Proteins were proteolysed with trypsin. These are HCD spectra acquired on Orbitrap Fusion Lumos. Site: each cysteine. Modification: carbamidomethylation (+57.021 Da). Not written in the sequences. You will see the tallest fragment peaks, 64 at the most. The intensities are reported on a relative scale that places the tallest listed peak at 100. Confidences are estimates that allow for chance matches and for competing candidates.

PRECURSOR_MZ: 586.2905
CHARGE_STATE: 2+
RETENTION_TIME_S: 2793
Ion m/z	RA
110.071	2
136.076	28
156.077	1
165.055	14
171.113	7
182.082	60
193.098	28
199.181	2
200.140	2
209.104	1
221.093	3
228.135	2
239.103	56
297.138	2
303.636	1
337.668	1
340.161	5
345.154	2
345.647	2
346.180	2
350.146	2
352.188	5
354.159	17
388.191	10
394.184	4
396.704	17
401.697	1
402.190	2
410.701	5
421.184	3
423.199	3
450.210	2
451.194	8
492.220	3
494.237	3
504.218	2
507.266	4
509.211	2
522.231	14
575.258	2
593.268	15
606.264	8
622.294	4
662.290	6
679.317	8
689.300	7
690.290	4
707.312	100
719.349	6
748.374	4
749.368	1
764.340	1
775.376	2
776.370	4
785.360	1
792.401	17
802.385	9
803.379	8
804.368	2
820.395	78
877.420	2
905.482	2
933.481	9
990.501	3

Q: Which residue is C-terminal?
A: Tyrosine (Y).

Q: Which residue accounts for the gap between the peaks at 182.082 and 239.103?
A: The spacing of 57.021 matches glycine (G), whose residue mass is 57.021.

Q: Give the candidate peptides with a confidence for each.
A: TPDHAANIIGY
Reliability: high

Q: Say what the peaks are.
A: 110.071 = immonium H, 136.076 = immonium Y, 171.113 = a2, 182.082 = y1, 200.140 = internal-NI-CO, 209.104 = internal-HA, 221.093 = y2-H2O, 228.135 = internal-NI, 239.103 = y2, 297.138 = b6^2+, 345.154 = b7-H2O^2+, 345.647 = b7-NH3^2+, 350.146 = internal-PDH, 352.188 = y3, 354.159 = b7^2+, 394.184 = internal-HAAN, 401.697 = b8-H2O^2+, 402.190 = b8-NH3^2+, 410.701 = b8^2+, 421.184 = internal-PDHA, 423.199 = a4, 451.194 = b4, 492.220 = internal-PDHAA, 494.237 = a5, 504.218 = b5-H2O, 522.231 = b5, 575.258 = b6-H2O, 593.268 = b6, 606.264 = internal-PDHAAN, 679.317 = a7, 689.300 = b7-H2O, 690.290 = b7-NH3, 707.312 = b7, 792.401 = a8, 802.385 = b8-H2O, 820.395 = b8, 905.482 = a9, 933.481 = b9, 990.501 = b10

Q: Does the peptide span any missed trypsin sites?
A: No missed sites.